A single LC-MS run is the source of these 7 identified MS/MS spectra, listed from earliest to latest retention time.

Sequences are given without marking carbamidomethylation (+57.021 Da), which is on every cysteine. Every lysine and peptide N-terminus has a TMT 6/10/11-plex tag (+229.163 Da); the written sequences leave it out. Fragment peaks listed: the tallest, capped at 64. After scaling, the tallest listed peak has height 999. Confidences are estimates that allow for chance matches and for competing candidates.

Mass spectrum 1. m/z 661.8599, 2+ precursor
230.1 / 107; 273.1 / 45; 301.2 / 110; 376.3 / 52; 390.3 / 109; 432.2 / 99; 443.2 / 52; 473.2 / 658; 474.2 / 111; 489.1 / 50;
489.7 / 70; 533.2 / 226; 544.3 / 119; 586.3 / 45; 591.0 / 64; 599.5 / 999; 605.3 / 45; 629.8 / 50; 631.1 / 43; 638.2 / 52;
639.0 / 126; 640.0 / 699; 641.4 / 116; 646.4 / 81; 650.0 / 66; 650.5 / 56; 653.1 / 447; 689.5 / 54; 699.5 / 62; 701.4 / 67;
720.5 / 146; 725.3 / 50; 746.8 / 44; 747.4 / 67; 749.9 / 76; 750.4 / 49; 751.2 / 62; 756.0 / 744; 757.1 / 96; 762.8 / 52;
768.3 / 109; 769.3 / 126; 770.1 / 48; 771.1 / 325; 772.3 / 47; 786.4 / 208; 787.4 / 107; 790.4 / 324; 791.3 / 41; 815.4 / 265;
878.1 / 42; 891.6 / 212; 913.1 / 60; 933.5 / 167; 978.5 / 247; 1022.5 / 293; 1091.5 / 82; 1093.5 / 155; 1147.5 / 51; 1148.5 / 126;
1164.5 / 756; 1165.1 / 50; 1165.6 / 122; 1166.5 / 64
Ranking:
- AMTPANYIGR 99%
Modified residues: only the fixed ones; Bonds covered: 8 of 9; Observed mass: 1321.705 Da
Interpreted peaks: y7 (790.4), y8 +T (891.6), y9 +M (1022.5), b1 +A (301.2), b2 +M (432.2), b3 +T (533.2), b5 +PA (701.4), b6 +N (815.4), b7 +Y (978.5), b8 +I (1091.5), b9 +G (1148.5), y5-NH3 (605.3), a1 (273.1), parent-H2O(2+) (653.1), y7 isotope (791.3)

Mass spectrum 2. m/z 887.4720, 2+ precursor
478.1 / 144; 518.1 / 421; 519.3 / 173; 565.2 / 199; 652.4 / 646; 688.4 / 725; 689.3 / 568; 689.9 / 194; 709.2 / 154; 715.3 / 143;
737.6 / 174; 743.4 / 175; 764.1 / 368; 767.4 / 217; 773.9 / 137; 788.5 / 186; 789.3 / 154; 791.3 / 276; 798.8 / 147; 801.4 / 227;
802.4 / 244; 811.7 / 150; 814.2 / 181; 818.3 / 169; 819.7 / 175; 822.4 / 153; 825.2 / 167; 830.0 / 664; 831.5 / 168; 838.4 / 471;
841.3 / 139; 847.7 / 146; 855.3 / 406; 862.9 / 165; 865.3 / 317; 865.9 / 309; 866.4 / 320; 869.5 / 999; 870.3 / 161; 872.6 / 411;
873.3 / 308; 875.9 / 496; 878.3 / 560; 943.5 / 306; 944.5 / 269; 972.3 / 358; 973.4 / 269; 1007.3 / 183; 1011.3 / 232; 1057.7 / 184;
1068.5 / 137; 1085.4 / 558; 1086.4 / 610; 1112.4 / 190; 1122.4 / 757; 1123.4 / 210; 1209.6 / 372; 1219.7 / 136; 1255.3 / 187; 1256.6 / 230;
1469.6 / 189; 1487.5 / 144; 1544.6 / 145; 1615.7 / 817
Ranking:
- TFSPESEDYLK 90%
Modified residues: only the fixed ones; Bonds covered: 6 of 10; Observed mass: 1772.929 Da
Interpreted peaks: y3 +YLK (652.4), y4 +D (767.4), y7 +ESE (1112.4), y8 +P (1209.6), b2 +TF (478.1), b3 +S (565.2), b5 +PE (791.3), b8 +SED (1122.4), b8 isotope (1123.4)

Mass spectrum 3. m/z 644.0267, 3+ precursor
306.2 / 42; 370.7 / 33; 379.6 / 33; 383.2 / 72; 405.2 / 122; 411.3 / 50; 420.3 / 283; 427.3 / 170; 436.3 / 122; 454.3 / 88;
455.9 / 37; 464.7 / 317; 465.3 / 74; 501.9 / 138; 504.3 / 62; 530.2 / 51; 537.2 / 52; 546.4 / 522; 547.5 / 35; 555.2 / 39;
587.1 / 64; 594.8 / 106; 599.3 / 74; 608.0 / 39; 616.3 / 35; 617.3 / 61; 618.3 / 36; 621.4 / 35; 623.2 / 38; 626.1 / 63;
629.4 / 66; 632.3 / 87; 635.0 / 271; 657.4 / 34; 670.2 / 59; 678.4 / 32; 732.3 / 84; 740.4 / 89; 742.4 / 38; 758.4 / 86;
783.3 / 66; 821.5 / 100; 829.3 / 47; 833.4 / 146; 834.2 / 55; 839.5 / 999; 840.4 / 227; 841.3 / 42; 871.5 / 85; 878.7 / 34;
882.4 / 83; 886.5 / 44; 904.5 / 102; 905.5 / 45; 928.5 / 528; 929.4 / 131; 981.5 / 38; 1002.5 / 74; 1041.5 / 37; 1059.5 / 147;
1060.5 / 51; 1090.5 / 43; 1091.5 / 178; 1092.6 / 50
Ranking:
- QVAETIGYPTPNLAAR 90%
Modified residues: only the fixed ones; Bonds covered: 6 of 15; Observed mass: 1929.058 Da
Interpreted peaks: y7 (742.4), y8 +P (839.5), y8(2+) (420.3), y9 +Y (1002.5), y9(2+) (501.9), y10 +G (1059.5), y10(2+) (530.2), b4 (657.4), b5 +T (758.4), b6 +I (871.5), b6(2+) (436.3), b7 +G (928.5), b7(2+) (464.7), b8 +Y (1091.5), b8(2+) (546.4), b9(2+) +P (594.8), y10-H2O (1041.5), b5-H2O (740.4), y8 isotope (840.4), b7 isotope (929.4), y10 isotope (1060.5), b8 isotope (1092.6)

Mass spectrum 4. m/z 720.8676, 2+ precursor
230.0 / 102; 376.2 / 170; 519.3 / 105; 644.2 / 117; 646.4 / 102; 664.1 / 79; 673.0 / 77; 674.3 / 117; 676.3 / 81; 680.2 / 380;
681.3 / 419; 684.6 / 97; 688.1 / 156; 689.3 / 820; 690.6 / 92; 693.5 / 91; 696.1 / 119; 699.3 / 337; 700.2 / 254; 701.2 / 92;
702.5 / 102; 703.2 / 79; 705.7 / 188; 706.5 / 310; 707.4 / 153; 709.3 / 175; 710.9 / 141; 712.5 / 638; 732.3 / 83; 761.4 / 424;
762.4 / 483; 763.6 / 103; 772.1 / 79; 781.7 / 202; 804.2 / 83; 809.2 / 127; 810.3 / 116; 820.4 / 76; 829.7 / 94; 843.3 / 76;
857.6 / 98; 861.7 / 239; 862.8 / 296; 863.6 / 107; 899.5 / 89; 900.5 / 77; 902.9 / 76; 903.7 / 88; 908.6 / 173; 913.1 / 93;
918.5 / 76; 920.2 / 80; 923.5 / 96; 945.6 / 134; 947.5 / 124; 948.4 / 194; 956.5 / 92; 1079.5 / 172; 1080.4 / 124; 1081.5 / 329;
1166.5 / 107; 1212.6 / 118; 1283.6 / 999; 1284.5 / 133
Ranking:
- MGTIEWMSTR 90%
Modified residues: only the fixed ones; Bonds covered: 4 of 9; Observed mass: 1439.721 Da
Interpreted peaks: y5 (680.2), y6 +E (809.2), b3 +MGT (519.3), b5 +IE (761.4), b6 +W (947.5)

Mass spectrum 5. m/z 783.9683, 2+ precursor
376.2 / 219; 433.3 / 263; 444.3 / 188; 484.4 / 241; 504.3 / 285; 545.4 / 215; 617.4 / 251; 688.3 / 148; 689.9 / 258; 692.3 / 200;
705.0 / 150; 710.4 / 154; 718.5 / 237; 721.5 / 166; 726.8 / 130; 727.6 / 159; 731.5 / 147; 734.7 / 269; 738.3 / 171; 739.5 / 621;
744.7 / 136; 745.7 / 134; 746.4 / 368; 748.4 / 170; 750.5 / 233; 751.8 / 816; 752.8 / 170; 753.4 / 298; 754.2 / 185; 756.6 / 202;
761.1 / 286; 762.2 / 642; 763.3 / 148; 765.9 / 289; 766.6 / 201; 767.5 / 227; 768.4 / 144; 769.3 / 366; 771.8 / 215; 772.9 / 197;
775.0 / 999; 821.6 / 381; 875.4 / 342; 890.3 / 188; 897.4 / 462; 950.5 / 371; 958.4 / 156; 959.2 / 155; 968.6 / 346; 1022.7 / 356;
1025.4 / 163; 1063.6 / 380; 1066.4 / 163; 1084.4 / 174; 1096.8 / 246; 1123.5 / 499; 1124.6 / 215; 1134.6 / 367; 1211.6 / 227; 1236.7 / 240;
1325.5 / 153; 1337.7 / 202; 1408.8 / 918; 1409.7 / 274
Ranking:
- TITFEEIAGK 99%
Modified residues: only the fixed ones; Bonds covered: 9 of 9; Observed mass: 1565.922 Da
Interpreted peaks: y1 +K (376.2), y2 +G (433.3), y3 +A (504.3), y4 +I (617.4), y5 +E (746.4), y6 +E (875.4), y7 +F (1022.7), y8 +T (1123.5), y9 +I (1236.7), b2 +TI (444.3), b3 +T (545.4), b4 +F (692.3), b5 +E (821.6), b6 +E (950.5), b7 +I (1063.6), b8 +A (1134.6), parent-H2O(2+) (775.0), y8 isotope (1124.6)

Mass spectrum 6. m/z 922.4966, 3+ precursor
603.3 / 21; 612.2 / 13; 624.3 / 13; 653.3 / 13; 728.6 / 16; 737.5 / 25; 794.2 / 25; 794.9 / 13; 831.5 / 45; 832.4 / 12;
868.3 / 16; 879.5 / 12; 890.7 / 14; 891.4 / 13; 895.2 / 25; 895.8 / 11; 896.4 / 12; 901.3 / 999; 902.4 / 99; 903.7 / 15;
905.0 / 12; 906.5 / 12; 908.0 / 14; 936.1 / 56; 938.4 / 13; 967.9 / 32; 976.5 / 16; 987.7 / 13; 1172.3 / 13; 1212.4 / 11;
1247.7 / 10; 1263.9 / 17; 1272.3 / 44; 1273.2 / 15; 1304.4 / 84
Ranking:
- EMLLDAM[Oxidation]ENPEKYPQLTIR 90%
Modified residues: oxidation on M7; Bonds covered: 3 of 18; Observed mass: 2764.468 Da
Interpreted peaks: y10(2+) (737.5), y14(2+) (967.9), b3 +EML (603.3), b5 +LD (831.5), b5 isotope (832.4)

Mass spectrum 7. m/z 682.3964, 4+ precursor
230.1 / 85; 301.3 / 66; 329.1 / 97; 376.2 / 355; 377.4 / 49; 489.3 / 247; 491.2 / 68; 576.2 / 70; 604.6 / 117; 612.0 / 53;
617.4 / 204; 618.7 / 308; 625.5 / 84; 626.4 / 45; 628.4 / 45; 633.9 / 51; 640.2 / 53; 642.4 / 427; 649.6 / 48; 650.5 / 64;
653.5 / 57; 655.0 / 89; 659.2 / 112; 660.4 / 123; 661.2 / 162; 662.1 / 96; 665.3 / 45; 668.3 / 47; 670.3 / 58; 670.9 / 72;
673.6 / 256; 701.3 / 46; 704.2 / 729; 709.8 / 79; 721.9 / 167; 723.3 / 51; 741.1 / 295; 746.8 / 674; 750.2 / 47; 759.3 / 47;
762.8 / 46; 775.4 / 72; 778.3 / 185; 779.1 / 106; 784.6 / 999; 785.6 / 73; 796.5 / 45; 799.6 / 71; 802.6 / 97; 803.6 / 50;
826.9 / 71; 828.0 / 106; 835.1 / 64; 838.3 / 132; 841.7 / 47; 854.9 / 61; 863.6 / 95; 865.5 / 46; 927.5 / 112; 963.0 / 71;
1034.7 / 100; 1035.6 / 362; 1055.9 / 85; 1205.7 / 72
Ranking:
- KIETHLEDMVAQANAQLK 99%
Modified residues: only the fixed ones; Bonds covered: 8 of 17; Observed mass: 2725.556 Da
Interpreted peaks: y1 +K (376.2), y2 +L (489.3), y3 +Q (617.4), y5 +NA (802.6), b9(2+) (778.3), b10(2+) +V (828.0), b11(2+) +A (863.6), b12(2+) +Q (927.5), b12(3+) (618.7), b13(2+) +A (963.0), b13(3+) (642.4), b15(2+) +NA (1055.9), b15(3+) (704.2), b16(3+) +Q (746.8), b17(3+) or y5-H2O (784.6), y1 isotope (377.4), y5 isotope (803.6)

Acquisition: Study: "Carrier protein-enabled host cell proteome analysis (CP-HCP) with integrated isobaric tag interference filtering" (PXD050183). Source species: Escherichia coli. DH5-alpha E. coli grown in LB, lysed, trypsin-digested, TMT-labelled and multiplexed with varying carrier proteome and BSA; analysed on Orbitrap Fusion by data-dependent MS2 or SPS-MS3 with real-time search. Sample details: strain: DH5-alpha; material: cell lysate digest; medium: LB broth. Proteins were cut into peptides with trypsin. The instrument in this experiment was Orbitrap Fusion; ions were fragmented by CID. Fragment m/z values are accurate only to about 0.5.